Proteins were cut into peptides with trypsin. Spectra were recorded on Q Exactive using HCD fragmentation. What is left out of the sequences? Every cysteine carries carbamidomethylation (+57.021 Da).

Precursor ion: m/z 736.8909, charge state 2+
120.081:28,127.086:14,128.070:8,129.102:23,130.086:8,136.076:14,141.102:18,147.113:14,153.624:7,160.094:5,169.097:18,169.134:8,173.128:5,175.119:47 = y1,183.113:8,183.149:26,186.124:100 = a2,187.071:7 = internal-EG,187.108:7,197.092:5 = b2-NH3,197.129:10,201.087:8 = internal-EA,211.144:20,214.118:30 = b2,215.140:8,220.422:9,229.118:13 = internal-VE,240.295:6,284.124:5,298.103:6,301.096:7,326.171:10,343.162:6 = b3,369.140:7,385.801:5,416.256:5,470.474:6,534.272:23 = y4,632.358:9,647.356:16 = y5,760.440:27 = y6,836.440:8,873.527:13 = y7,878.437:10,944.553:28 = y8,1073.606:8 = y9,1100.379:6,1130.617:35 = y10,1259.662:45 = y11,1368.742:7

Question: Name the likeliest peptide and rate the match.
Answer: NVEGEAILLMLDR (confidence 99%)